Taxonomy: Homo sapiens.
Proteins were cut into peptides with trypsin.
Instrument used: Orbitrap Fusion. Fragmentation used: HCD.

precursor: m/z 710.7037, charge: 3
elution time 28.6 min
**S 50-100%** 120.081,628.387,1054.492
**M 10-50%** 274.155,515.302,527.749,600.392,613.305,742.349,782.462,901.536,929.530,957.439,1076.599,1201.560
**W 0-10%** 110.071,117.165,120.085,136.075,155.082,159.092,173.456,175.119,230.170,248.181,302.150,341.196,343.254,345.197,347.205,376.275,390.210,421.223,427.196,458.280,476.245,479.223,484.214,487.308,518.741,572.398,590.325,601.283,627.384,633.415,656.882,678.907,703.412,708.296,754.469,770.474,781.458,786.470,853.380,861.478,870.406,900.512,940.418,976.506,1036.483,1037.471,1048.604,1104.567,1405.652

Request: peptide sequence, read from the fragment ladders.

The precursor sits at m/z 710.7037 with charge 3+, so the neutral mass is 2129.089 Da.

y ions: C-terminus first, starting mass water plus a proton (19.018):
y1 175.119: +156.101 = R
y3 347.205: +172.086 = a gap that fits A + T (order open)
y4 476.245: +129.040 = E
y5 613.305: +137.060 = H
y6 742.349: +129.044 = E
y7 870.406: +128.057 = Q
y8 957.439: +87.033 = S
y9 1054.492: +97.053 = P
y10 1201.560: +147.068 = F
y12 1405.652: +204.092 = a gap that fits F + G (order open)
End of the y ladder to MH+: 724.44 = a stretch that the mass alone does not identify

b series from the N-terminal end, starting value H+ (1.007):
b1 345.197: +344.190 = D with the terminal +229.16
b2 458.280: +113.083 = L/I
b3 515.302: +57.022 = G
b4 628.387: +113.085 = L/I
b6 782.462: +154.075 = a gap that fits G + P (order open)
b7 929.530: +147.068 = F
b8 1076.599: +147.069 = F

The complement of y 1405.652 lies 97.06 from b 628.387: P
The complement of y 1405.652 lies 57.01 from b 782.462: G

Result: (+229.16)-DLGLPGFFPSQEHE[gap 172.086]R, incomplete where a mass is shown. L = Leu or Ile.

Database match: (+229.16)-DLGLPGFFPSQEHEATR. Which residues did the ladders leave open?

172.086 = AT (calculated 172.085)
Total: 2129.074 Da calculated, 2129.089 Da from the precursor.

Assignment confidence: highly likely, 90%
Peak assignments: 1054.492 (y9), 628.387 (b4), 120.081 (imm F), 782.462 (b6), 929.530 (b7), 600.392 (a4), 527.749 (y9(2+)), 515.302 (b3), 957.439 (y8), 901.536 (a7), 613.305 (y5), 1076.599 (b8), 742.349 (y6), 1201.560 (y10), 230.170 (tag ion), 870.406 (y7), 601.283 (y10(2+)), 155.082 (internal PG), 302.150 (internal PGF), 487.308 (a3), 1037.471 (y9-NH3), 175.119 (y1), 1036.483 (y9-H2O), 476.245 (y4), 347.205 (y3), 479.223 (y8(2+)), 1048.604 (a8), 458.280 (b2), 1405.652 (y12), 110.071 (imm H), 345.197 (b1), 940.418 (y8-NH3), 853.380 (y7-NH3), 708.296 (internal PSQEHE), 754.469 (a6), 427.196 (y7-NH3(2+)), 518.741 (y9-H2O(2+))